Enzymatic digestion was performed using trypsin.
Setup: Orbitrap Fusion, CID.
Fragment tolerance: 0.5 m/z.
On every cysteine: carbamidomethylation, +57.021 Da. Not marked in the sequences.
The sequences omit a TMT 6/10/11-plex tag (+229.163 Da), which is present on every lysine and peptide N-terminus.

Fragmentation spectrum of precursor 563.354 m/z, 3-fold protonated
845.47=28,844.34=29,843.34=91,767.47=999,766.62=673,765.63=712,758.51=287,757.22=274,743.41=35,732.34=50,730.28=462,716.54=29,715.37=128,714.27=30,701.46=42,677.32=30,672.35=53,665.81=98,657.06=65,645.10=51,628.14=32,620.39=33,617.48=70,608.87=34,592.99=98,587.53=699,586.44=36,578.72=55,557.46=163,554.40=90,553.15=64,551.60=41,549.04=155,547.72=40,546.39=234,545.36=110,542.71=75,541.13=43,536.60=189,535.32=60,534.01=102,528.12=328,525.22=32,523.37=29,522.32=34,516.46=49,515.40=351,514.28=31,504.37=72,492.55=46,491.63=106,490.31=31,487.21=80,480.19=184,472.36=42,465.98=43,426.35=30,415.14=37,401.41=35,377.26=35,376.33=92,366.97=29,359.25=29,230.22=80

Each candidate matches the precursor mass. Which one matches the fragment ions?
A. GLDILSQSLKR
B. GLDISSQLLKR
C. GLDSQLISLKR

It's C: GLDSQLISLKR. Counting the matched b and y ions gives 8 for A, 9 for B and 11 for C.

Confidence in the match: 99%
Peak assignments: y4 (732.34), y6²⁺ (480.19), y8²⁺ (587.53), y10²⁺ (701.46), b3 (515.40), b5 (730.28), b6 (843.34), b10²⁺ (757.22), y4-NH3 (715.37), a3 (487.21), precursor-H2O³⁺ (557.46), b3+i (516.46), y4-NH3+i (716.54), b6+i (844.34)